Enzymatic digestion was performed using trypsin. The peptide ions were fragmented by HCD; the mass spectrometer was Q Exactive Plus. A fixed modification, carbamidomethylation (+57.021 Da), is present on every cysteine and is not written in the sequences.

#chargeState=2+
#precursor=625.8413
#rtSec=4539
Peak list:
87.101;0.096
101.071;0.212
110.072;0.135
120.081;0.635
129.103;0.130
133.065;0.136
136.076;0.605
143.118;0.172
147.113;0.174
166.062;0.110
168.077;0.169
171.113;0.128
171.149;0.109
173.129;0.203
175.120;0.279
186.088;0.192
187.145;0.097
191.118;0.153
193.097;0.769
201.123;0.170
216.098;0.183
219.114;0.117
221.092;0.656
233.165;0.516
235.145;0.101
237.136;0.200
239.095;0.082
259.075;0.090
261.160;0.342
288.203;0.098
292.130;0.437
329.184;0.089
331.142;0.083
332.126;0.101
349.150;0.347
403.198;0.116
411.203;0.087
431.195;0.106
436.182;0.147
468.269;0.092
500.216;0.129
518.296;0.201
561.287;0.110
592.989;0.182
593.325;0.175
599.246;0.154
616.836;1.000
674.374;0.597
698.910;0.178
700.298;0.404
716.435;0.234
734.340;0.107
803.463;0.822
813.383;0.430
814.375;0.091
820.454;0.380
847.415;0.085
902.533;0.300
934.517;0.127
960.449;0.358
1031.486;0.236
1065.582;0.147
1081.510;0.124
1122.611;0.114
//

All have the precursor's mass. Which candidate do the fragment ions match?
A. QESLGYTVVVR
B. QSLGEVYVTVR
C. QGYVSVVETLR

(C)
How many b and y ions match? 2 for A, 5 for B and 10 for C.

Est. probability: 0.99
Marked peaks: a1 (101.07); imm(Y) (136.08); b2-H2O (168.08); y1 (175.12); b2 (186.09); y2 (288.20); b3-H2O (331.14); b3-NH3 (332.13); b3 (349.15); b4-NH3 (431.20); y4 (518.30); p-H2O++ (616.84); y6 (716.44); y7 (803.46); y8 (902.53); y9 (1065.58); y10 (1122.61)
Likely also present: GYAFLTYCEK (2+), giving y1 (147.11); b2 (221.09); b3 (292.13); y4 (599.25); y5 (700.30); y6 (813.38); y7 (960.45); y8 (1031.49)